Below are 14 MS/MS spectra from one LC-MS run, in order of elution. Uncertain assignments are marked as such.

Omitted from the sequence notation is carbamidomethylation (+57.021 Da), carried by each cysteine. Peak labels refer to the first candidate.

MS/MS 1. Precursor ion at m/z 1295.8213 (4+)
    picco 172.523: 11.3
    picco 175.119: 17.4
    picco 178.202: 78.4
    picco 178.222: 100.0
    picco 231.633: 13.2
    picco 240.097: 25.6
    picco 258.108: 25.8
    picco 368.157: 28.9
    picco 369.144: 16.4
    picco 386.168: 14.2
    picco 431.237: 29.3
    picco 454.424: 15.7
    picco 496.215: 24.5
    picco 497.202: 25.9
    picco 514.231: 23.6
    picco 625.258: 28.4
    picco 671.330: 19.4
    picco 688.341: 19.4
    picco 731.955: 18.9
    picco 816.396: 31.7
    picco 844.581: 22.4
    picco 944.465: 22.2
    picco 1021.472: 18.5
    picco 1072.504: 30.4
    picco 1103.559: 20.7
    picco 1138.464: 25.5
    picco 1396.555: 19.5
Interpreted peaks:
175.119: y1
431.237: y3
688.341: y5
816.396: y6
944.465: y7
1072.504: y8
258.108: b2
386.168: b3
514.231: b4
240.097: b2-H2O
368.157: b3-H2O
369.144: b3-NH3
496.215: b4-H2O
497.202: b4-NH3
625.258: b5-H2O
1138.464: b9-H2O
1396.555: b11-NH3
Suggested sequence: EQQQEQQQEQEQEQQQEQQQQQEQQQEQQQEQQQQQEQQR isolated at M+1 (weak)
Observed mass: 5179.256 Da (M+1 peak)

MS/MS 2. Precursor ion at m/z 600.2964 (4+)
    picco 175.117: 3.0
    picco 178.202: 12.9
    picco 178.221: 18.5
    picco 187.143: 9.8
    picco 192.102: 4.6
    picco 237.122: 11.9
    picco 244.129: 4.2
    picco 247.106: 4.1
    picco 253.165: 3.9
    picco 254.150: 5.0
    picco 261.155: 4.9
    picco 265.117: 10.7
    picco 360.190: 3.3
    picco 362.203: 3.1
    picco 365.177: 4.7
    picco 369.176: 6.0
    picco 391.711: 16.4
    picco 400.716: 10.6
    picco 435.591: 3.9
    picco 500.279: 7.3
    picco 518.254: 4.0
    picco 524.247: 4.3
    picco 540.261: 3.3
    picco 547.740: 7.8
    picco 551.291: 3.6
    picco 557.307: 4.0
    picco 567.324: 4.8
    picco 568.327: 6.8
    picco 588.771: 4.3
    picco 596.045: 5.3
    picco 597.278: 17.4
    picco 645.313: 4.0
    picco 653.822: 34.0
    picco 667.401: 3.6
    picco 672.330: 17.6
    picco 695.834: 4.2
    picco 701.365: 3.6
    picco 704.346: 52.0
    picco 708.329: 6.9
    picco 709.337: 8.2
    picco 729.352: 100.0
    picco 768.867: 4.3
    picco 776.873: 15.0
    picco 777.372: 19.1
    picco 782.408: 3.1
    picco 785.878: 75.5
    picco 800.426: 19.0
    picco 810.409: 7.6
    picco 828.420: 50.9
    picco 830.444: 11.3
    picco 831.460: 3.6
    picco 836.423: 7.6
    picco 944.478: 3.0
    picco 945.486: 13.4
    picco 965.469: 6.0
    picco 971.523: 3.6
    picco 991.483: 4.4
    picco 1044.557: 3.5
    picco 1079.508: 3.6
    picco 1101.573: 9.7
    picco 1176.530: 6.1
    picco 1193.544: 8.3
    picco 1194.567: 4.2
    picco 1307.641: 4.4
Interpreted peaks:
261.155: y2
362.203: y3
708.329: y5
836.423: y6
965.469: y7
1079.508: y8
540.261: y8++
1193.544: y9
597.278: y9++
653.822: y10++
704.346: y11++
785.878: y12++
500.279: b4
557.307: b5
672.330: b6
729.352: b7
365.177: b7++
828.420: b8
991.483: b9
244.129: y2-NH3
1176.530: y9-NH3
588.771: y9-NH3++
645.313: y10-NH3++
695.834: y11-NH3++
776.873: y12-H2O++
777.372: y12-NH3++
253.165: b2-NH3
810.409: b8-H2O
800.426: a8
596.045: parent-NH3++++
237.122: internal YT-CO
247.106: internal YT-H2O
265.117: internal YT
Suggested sequence: LRTEGDGVYTLNNEKQW(+31.99)TNK (strong)
Monoisotopic mass: 2397.1561 Da | Bonds covered: 14 of 19 | Observed mass: 2397.156 Da

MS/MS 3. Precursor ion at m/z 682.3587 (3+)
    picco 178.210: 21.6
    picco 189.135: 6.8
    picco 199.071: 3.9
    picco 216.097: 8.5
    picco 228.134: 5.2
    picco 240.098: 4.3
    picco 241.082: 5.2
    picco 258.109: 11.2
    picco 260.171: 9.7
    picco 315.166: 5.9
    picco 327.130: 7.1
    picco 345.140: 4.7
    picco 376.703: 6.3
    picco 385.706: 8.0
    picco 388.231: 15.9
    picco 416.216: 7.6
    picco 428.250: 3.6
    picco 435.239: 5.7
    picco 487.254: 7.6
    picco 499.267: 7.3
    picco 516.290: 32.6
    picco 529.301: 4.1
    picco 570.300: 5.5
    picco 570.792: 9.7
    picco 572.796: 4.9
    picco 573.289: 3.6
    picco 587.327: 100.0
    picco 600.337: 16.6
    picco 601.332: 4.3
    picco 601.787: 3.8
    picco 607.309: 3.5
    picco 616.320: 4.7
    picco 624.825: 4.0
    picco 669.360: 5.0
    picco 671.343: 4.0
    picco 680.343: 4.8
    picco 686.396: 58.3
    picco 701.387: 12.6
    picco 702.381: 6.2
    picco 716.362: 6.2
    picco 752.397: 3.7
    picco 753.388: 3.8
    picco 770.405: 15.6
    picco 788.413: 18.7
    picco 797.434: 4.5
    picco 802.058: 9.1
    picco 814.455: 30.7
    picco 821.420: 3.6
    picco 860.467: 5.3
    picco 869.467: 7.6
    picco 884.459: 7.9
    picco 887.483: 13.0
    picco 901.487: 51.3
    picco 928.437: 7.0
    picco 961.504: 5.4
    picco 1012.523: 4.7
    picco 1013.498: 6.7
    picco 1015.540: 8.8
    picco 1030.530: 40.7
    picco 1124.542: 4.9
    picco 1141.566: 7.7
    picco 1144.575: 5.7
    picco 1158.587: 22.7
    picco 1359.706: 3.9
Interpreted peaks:
189.135: y1
260.171: y2
388.231: y3
516.290: y4
587.327: y5
686.396: y6
814.455: y7
901.487: y8
1030.530: y9
1158.587: y10
416.216: b4
487.254: b5
600.337: b6
701.387: b7
788.413: b8
887.483: b9
1015.540: b10
572.796: b11++
680.343: b13++
499.267: y4-NH3
570.300: y5-NH3
797.434: y7-NH3
884.459: y8-NH3
1012.523: y9-H2O
1013.498: y9-NH3
1141.566: y10-NH3
570.792: y10-H2O++
770.405: b8-H2O
385.706: b8-H2O++
869.467: b9-H2O
435.239: b9-H2O++
607.309: b12-H2O++
671.343: b13-H2O++
216.097: internal SQ
228.134: internal VQ
240.098: internal QE-H2O
258.109: internal QE
315.166: internal AKD
327.130: internal QES-H2O
345.140: internal QES
428.250: internal KDAL
Suggested sequence: TAKDALTSVQESQVAQQAR(+14.02) (strong)
Monoisotopic mass: 2044.0549 Da | Bonds covered: 15 of 18 | Observed mass: 2044.054 Da

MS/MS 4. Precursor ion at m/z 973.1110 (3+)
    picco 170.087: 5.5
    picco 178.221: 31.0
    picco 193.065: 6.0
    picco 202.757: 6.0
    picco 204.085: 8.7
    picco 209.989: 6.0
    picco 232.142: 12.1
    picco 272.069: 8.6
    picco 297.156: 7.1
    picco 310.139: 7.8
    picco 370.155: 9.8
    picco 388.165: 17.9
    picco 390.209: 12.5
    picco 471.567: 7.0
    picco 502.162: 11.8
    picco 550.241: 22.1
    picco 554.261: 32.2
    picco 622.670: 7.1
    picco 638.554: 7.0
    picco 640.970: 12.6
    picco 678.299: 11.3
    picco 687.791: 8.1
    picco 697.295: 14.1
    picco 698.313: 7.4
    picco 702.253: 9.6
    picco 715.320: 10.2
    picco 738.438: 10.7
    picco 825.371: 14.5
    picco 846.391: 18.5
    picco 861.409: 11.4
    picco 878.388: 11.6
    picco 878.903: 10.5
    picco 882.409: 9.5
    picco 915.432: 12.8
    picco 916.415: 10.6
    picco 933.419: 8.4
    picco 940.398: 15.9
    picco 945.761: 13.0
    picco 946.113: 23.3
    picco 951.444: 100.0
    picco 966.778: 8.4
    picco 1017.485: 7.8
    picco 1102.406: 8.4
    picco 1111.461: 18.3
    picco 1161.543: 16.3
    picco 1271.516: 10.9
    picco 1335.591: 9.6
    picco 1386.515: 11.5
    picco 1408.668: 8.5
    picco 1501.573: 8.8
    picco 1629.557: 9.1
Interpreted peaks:
232.142: y2
554.261: y10++
878.388: y15++
882.409: y22+++
1161.543: b10
698.313: b12++
846.391: y15-CH4SO++
951.444: parent-CH4SO+++
966.778: parent-H2O+++
Suggested sequence: VGDTYERPKDSM(+15.99)IWDCTCIGAGRGR isolated at M+1 (weak)
Observed mass: 2916.311 Da (M+1 peak)

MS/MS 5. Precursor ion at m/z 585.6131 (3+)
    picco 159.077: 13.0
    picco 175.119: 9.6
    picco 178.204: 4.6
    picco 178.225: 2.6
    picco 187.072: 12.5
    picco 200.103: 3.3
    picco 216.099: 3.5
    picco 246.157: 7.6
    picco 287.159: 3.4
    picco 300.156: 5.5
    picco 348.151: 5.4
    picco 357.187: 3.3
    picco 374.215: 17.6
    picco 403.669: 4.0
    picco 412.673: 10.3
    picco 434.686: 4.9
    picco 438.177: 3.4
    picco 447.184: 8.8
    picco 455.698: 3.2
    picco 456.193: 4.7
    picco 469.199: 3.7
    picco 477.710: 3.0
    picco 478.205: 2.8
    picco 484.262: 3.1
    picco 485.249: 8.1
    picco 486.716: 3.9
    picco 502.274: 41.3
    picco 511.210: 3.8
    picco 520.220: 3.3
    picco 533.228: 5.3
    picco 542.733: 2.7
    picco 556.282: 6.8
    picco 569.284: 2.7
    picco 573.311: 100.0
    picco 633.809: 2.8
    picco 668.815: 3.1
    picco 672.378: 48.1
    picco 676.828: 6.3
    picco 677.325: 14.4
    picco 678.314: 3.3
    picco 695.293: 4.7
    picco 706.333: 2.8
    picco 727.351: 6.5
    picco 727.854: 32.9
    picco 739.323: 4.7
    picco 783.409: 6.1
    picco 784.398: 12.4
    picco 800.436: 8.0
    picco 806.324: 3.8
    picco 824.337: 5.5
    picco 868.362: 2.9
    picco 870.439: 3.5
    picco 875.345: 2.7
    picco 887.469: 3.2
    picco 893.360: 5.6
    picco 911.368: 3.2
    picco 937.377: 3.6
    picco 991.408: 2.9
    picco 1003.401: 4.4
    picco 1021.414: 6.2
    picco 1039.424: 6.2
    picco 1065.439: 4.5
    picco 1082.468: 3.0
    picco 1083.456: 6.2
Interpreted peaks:
175.119: y1
246.157: y2
374.215: y3
502.274: y4
573.311: y5
287.159: y5++
672.378: y6
800.436: y7
887.469: y8
187.072: b2
300.156: b3
868.362: b8
1083.456: b10
357.187: y3-NH3
484.262: y4-H2O
485.249: y4-NH3
556.282: y5-NH3
783.409: y7-NH3
870.439: y8-NH3
668.815: y12-H2O++
937.377: b9-H2O
1065.439: b10-H2O
159.077: a2
200.103: internal AQ
216.099: internal SQ
Suggested sequence: DALTSVQESQVAQQAR with an aluminium ion in place of three protons (+23.958 Da); the site is not settled (strong)
Observed mass: 1753.817 Da

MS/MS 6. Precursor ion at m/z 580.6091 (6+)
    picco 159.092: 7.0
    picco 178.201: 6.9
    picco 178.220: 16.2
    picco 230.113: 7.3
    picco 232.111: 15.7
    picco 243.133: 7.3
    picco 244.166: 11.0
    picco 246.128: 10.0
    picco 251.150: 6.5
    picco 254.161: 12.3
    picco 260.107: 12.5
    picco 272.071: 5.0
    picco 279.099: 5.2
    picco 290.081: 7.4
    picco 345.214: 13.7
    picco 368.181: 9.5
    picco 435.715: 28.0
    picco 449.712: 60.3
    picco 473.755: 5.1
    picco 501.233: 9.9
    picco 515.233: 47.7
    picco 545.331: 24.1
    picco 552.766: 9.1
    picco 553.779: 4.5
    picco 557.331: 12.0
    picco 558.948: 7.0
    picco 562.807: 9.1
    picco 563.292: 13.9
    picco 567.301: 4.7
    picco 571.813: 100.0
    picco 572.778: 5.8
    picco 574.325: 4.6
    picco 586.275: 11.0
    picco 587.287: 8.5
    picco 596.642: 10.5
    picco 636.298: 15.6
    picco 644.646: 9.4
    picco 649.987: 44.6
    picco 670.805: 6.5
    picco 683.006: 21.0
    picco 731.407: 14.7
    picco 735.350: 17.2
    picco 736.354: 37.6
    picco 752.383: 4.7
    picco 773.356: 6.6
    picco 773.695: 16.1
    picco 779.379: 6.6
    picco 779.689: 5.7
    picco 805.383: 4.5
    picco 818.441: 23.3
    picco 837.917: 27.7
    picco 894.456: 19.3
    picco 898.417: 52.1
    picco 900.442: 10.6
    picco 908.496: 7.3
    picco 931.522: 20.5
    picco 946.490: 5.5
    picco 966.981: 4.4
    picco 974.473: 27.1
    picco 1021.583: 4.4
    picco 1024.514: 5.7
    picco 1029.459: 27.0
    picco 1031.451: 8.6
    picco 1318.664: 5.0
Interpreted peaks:
557.331: y5
473.755: y8++
1318.664: y11
752.383: y13++
837.917: y15++
558.948: y15+++
894.456: y16++
596.642: y16+++
974.473: y17++
649.987: y17+++
683.006: y18+++
736.354: y19+++
254.161: b2
735.350: b7
368.181: b7++
898.417: b8
449.712: b8++
1029.459: b9
515.233: b9++
636.298: b11++
232.111: internal CV-CO
243.133: internal LE
260.107: internal CV
272.071: internal EC-H2O
290.081: internal EC
159.092: imm(W)
Suggested sequence: RPHETGGYMLECVCLGNGKGEWTCKPIAEK isolated at M+1 (strong)
Monoisotopic mass: 3476.6098 Da | Bonds covered: 13 of 29 | Observed mass: 3477.611 Da (M+1 peak)

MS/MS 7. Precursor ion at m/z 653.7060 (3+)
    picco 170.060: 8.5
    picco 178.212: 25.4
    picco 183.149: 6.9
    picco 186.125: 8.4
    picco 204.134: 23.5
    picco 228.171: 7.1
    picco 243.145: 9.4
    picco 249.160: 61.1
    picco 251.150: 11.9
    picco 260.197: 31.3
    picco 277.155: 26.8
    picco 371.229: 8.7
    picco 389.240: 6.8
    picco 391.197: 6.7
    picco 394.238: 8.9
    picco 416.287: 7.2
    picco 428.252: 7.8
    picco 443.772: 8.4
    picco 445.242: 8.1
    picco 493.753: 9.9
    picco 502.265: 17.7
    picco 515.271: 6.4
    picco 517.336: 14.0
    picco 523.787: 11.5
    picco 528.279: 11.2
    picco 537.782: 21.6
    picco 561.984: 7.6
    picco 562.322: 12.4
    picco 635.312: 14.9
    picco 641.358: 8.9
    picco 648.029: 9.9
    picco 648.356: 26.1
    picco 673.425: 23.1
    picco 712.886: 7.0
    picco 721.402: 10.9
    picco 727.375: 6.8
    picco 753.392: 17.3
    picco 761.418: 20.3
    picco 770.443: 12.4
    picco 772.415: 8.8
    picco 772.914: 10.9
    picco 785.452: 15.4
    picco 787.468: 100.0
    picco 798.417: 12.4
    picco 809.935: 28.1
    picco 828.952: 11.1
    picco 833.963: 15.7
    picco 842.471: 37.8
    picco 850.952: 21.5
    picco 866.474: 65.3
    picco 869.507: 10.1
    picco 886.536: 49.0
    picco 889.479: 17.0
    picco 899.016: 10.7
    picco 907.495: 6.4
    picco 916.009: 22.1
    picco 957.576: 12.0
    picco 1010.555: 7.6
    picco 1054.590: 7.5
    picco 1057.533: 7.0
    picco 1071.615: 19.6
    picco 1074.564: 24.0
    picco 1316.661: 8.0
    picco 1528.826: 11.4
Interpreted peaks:
204.134: y2
416.287: y4
1010.555: y9
753.392: y14++
809.935: y15++
866.474: y16++
916.009: y17++
228.171: b2
772.415: b14++
828.952: b15++
186.125: y2-H2O
907.495: y17-NH3++
648.029: parent-NH3+++
772.914: b14++ 13C
Suggested sequence: KVLLD(-18.01)GVQNPRPEDLVGK (very weak) / KVLLDGVQNPRPED(-18.01)LVGK (very weak)
Observed mass: 1958.096 Da

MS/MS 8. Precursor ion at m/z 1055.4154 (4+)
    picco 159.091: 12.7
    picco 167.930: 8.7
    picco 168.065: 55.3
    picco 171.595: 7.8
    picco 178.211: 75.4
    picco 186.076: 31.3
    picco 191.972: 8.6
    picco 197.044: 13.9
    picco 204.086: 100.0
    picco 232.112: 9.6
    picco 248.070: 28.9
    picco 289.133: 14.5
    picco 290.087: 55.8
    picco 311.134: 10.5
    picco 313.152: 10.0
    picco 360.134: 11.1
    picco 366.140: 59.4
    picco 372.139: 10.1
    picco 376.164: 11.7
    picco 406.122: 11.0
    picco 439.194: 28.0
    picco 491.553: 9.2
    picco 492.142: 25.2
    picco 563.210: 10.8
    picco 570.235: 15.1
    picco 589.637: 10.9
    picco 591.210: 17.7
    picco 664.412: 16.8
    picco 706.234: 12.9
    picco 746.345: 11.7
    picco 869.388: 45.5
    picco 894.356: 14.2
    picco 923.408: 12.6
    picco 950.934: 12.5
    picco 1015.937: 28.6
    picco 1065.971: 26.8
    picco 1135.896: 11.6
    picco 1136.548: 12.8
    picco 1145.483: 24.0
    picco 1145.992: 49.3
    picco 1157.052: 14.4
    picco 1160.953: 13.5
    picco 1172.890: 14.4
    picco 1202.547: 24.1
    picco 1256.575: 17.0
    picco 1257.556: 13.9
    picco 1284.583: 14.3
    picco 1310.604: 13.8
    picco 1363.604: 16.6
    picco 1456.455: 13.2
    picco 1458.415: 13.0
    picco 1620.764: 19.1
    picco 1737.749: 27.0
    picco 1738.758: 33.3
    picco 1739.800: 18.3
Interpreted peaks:
664.412: y6
1363.604: y11
1737.749: y15
869.388: y15++
950.934: y16++
248.070: b2
492.142: b4
591.210: b5
706.234: b6
1284.583: y22-H2O++
563.210: a5
1738.758: y15 13C
Suggested sequence: SCEDVDECSENM(+15.99)CAQLCVNYPGGYTCYCDGKKGFK isolated at M+1 (weak)
Observed mass: 4217.632 Da (M+1 peak)

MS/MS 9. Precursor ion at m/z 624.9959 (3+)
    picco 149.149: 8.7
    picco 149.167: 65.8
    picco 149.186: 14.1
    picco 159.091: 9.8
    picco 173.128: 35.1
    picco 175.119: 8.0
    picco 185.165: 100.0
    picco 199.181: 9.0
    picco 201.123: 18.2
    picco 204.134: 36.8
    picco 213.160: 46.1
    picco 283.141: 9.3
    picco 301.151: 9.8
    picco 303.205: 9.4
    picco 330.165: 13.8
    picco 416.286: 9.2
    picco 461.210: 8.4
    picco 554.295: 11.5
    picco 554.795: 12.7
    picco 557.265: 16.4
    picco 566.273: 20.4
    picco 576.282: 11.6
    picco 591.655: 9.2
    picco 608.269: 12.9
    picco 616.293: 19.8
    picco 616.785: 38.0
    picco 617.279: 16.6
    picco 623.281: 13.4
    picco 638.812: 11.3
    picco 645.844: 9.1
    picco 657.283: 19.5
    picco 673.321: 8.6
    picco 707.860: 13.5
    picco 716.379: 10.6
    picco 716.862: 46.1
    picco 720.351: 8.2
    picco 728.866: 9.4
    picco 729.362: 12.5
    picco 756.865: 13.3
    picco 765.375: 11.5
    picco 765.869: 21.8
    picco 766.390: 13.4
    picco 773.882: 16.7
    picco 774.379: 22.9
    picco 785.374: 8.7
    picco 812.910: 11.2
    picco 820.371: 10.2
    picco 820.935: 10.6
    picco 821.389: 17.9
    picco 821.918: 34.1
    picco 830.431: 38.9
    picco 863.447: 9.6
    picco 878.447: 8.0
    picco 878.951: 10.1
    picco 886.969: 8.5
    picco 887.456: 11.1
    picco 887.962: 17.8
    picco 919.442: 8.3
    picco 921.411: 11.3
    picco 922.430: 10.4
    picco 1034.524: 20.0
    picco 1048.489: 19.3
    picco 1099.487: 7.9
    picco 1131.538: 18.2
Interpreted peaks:
204.134: y2
303.205: y3
416.286: y4
1034.524: y9
638.812: y11++
716.862: y13++
774.379: y14++
887.456: y16++
213.160: b2
729.362: b13++
919.442: y8-H2O
1131.538: y10-NH3
566.273: y10-NH3++
707.860: y13-H2O++
765.375: y14-H2O++
765.869: y14-NH3++
821.918: y15-H2O++
878.447: y16-H2O++
878.951: y16-NH3++
720.351: b13-H2O++
185.165: a2
887.962: y16++ 13C
Suggested sequence: VLLDGVQNPRPEDLVGK with an aluminium ion in place of three protons (+23.958 Da) (unlocalised) (strong)
Observed mass: 1871.966 Da

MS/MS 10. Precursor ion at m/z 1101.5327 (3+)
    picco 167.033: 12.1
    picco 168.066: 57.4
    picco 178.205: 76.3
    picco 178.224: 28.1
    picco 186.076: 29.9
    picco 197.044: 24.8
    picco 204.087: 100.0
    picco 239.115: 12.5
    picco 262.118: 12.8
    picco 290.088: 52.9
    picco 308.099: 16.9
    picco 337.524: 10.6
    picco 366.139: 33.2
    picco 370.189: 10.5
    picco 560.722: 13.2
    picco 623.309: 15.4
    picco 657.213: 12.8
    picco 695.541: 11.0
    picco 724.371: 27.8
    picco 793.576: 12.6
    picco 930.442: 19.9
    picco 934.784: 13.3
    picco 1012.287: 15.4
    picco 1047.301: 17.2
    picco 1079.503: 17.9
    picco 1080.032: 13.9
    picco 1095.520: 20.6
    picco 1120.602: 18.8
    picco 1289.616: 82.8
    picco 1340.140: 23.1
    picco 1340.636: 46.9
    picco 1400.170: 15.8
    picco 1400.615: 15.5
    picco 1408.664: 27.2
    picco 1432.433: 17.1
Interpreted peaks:
1289.616: y23++
1340.140: y24++
1408.664: y25++
623.309: b6
724.371: b7
930.442: y16-H2O++
1400.170: y25-NH3++
1095.520: parent-NH3+++
1340.636: y24++ 13C
Suggested sequence: AVDTVHTPEAAANFELTFVGPQHAGSYRCR isolated at M+1 (weak)
Observed mass: 3301.576 Da (M+1 peak)

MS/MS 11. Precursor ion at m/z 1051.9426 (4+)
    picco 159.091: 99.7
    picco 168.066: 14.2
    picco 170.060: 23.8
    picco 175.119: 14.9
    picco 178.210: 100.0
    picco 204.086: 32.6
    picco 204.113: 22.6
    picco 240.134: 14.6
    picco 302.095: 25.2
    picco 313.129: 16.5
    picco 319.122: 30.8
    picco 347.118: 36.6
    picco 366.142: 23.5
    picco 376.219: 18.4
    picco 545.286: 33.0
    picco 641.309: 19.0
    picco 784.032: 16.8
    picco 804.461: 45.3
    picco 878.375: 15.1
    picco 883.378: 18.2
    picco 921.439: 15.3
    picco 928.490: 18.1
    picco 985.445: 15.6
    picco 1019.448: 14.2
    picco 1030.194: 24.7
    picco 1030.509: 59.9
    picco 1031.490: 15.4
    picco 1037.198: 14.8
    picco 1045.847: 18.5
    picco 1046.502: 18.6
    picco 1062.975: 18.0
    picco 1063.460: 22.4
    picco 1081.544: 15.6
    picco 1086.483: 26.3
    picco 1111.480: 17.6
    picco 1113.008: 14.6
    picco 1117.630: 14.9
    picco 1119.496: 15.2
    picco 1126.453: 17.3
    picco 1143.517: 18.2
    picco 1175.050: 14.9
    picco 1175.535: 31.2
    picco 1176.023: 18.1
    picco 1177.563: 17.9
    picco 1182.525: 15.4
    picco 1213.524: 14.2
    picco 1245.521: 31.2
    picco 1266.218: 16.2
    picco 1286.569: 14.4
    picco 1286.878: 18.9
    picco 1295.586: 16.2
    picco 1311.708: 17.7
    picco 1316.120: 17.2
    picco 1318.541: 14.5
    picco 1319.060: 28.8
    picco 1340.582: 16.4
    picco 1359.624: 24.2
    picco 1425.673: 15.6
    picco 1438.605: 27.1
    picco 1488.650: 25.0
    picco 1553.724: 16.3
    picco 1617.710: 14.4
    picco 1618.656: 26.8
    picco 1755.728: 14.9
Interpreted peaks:
175.119: y1
641.309: y5
985.445: y8
1086.483: y9
1359.624: y11
1488.650: y12
1617.710: y13
1062.975: y18++
1318.541: y22++
1119.496: y28+++
1286.569: y33+++
347.118: b2
1182.525: y10-CH4SO
1755.728: b15-NH3
319.122: a2
159.091: imm(W)
Suggested sequence: WCGTTQNYDADQKFGFCPMAAHEEICTTNEGVM(+15.99)YR isolated at M+1 (strong)
Monoisotopic mass: 4202.7325 Da | Bonds covered: 11 of 34 | Observed mass: 4203.741 Da (M+1 peak)

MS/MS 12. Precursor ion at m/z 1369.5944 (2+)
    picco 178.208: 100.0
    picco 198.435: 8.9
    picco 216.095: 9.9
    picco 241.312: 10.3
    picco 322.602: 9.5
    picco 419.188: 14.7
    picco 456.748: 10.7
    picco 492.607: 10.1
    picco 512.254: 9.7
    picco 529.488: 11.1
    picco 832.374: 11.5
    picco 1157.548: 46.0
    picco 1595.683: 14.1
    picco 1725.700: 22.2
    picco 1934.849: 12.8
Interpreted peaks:
419.188: y3
832.374: y7
1157.548: y10
1595.683: y13
1934.849: y16
216.095: b2
512.254: b5-H2O
Suggested sequence: TNTNVNCPIECFMPLDVQADRED (strong)
Monoisotopic mass: 2737.1782 Da | Bonds covered: 6 of 22 | Observed mass: 2737.174 Da | Cleavage: one end was not made by the enzyme

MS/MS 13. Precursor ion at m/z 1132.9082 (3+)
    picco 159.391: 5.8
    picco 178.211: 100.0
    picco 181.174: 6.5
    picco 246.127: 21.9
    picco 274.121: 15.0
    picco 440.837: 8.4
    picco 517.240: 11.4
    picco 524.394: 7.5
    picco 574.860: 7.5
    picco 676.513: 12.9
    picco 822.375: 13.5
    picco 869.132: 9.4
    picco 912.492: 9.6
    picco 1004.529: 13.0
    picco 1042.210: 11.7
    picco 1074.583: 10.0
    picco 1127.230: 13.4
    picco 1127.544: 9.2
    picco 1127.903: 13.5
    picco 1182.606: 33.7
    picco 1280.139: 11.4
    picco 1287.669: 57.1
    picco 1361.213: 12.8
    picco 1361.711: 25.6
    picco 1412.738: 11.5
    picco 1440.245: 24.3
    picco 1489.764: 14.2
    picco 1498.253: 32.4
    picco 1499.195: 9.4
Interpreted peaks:
1182.606: y21++
1287.669: y23++
1361.213: y24++
1440.245: y26++
274.121: b2
517.240: b4
822.375: b7
246.127: a2
1361.711: y24++ 13C
Suggested sequence: CLKDGTFPLPIGQSVTVTRDLEGTYLCQAR isolated at M+1 (weak)
Observed mass: 3395.703 Da (M+1 peak)

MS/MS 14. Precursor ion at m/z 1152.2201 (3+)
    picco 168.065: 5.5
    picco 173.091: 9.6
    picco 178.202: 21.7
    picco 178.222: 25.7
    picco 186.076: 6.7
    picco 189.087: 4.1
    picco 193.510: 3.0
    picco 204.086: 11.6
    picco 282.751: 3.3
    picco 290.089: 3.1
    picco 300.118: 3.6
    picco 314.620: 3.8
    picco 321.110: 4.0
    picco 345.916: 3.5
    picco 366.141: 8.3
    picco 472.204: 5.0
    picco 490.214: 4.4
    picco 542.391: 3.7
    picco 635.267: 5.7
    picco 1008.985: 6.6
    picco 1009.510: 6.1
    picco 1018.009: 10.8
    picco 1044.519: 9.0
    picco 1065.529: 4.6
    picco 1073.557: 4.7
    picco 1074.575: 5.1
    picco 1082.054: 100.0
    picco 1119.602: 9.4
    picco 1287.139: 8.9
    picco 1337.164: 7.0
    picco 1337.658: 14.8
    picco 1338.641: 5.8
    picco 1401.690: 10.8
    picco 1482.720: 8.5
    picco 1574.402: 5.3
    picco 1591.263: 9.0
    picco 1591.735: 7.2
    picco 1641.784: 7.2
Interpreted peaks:
1119.602: y9
1082.054: y19++
1337.164: y23++
1482.720: y25++
173.091: b2
490.214: b5
472.204: b5-H2O
635.267: b6-H2O
189.087: internal TS
1337.658: y23++ 13C
Suggested sequence: TATSEYQTFFDPRTFGLGEADCGLRPLFEK isolated at M+1 (weak)
Observed mass: 3453.638 Da (M+1 peak)

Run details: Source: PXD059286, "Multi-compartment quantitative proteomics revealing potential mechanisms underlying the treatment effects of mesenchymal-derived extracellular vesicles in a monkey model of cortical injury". This sample is of Macaca mulatta origin. Proteins were subjected to digestion with trypsin. Instrument = Orbitrap Fusion Lumos; fragmentation = HCD.